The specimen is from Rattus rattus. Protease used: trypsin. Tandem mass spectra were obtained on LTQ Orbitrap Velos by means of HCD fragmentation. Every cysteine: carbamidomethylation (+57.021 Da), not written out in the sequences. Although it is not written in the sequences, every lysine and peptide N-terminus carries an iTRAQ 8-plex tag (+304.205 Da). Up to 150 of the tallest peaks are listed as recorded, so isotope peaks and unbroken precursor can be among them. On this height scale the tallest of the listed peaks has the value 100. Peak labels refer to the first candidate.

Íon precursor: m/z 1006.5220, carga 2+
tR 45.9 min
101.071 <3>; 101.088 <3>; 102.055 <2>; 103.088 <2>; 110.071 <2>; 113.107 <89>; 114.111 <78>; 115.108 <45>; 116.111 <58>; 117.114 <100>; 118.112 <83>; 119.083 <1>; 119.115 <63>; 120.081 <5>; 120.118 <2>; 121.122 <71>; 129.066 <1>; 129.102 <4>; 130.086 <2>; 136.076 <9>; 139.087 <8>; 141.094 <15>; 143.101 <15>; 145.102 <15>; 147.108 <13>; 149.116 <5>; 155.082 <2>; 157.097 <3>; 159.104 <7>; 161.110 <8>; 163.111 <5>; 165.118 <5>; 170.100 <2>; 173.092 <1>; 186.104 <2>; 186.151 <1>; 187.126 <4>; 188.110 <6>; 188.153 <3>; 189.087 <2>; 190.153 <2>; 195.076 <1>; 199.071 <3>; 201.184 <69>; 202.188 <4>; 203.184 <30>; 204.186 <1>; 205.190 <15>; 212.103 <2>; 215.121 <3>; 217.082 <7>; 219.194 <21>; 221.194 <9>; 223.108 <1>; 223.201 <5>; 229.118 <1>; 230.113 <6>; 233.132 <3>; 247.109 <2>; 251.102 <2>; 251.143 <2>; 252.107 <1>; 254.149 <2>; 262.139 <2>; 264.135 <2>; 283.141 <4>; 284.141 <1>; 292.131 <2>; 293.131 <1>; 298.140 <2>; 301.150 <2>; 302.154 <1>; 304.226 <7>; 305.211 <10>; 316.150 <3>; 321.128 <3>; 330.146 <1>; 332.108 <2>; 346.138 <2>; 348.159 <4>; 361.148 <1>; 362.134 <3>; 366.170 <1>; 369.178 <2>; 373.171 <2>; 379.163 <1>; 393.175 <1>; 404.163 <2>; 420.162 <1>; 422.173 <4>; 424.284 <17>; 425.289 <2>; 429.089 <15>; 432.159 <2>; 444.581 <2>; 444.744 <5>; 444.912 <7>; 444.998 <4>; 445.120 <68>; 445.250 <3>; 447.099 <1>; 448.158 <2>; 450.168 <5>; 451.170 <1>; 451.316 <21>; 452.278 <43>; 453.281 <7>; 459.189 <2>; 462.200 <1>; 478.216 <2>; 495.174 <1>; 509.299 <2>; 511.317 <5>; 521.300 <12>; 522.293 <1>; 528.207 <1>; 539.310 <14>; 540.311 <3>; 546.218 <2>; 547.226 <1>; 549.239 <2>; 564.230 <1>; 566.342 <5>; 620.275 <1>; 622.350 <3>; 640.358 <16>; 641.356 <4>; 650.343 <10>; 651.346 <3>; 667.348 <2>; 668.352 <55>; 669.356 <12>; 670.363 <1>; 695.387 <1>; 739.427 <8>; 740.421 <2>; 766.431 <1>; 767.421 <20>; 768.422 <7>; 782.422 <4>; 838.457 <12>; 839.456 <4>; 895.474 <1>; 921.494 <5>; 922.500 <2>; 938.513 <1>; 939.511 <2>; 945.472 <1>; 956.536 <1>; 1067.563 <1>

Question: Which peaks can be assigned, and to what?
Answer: 451.316 y1, 566.342 y2, 695.387 y3, 782.422 y4, 945.472 y5, 452.278 b1, 539.310 b2, 668.352 b3, 767.421 b4, 838.457 b5, 939.511 b6, 1067.563 b7, 521.300 b2-H2O, 650.343 b3-H2O, 921.494 b6-H2O, 424.284 a1, 511.317 a2, 640.358 a3, 739.427 a4, 283.141 int. ATQ-H2O, 298.140 int. SEV-H2O, 301.150 int. ATQ, 316.150 int. SEV, 332.108 int. SED, 361.148 int. QYS-H2O, 379.163 int. QYS, 393.175 int. TQY, 495.174 int. YSED, 101.071 imm. Q, 102.055 imm. E, 136.076 imm. Y, 305.211 tag ion, 113.107 reporter, 114.111 reporter, 115.108 reporter, 116.111 reporter, 117.114 reporter, 118.112 reporter, 119.115 reporter, 120.118 reporter, 121.122 reporter, 284.141 int. ATQ-H2O isotope, 425.289 a1 isotope, 453.281 b1 isotope, 540.311 b2 isotope, 641.356 a3 isotope, 651.346 b3-H2O isotope, 669.356 b3 isotope, 670.363 b3 2nd isotope, 740.421 a4 isotope, 768.422 b4 isotope, 839.456 b5 isotope, 922.500 b6-H2O isotope

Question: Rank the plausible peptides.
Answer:
  FSEVATQYSEDK	very high

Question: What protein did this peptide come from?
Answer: Peptidyl-prolyl cis-trans isomerase (Pin4, A0ABK0LY56, Rattus norvegicus), residues 75 to 86.

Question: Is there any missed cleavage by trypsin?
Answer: The peptide contains none.